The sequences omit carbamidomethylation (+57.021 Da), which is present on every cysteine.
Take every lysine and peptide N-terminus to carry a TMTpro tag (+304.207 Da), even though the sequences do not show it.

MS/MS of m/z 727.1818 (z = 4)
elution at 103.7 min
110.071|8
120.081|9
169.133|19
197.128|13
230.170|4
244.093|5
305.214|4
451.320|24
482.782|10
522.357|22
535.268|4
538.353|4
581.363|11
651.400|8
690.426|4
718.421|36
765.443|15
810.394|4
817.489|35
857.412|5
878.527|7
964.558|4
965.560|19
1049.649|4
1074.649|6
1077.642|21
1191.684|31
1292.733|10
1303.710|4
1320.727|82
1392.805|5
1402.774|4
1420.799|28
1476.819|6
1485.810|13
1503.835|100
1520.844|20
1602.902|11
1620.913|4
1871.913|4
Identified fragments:
H immonium: 110.071
F immonium: 120.081
internal VP-CO: 169.133
internal VP: 197.128
internal NE: 244.093
cleaved tag: 305.214
y(1): 451.320
b(5)^2: 482.782
y(2): 522.357
b(2): 581.363
y(3): 651.400
a(3): 690.426
b(3): 718.421
y(4): 765.443
b(4): 817.489
y(5): 878.527
b(5): 964.558
a(6): 1049.649
y(7): 1074.649
b(6): 1077.642
b(7): 1191.684
a(8): 1292.733
b(8)-NH3: 1303.710
b(8): 1320.727
b(9)-NH3: 1402.774
b(10): 1520.844
Shortlist:
1. YLHVFLNEVTVLVPVLNEAK [very high]
Elemental formula: C125[13C]14H223N27[15N]4O35
Precursor mass error: +0.2 ppm
Share of listed intensity explained: 66%
Bonds covered: 14 of 19
Protein's organism: Rattus norvegicus
Stretches of unproven order: Y1-L2, V9-T10, V11-V13, P14-V15

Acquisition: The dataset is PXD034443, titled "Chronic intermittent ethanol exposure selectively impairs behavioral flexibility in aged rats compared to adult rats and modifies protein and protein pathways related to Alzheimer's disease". The analysed material came from Rattus norvegicus. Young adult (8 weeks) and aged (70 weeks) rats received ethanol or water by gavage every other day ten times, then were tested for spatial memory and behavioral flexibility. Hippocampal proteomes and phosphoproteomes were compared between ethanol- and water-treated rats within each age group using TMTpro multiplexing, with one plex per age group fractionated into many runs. The sample: material: hippocampus; time: young adult (8 weeks old at start); tmt mix: ethanol gavage and water gavage rats; fraction: 22. The protease here was trypsin. Instrument used: Q Exactive HF.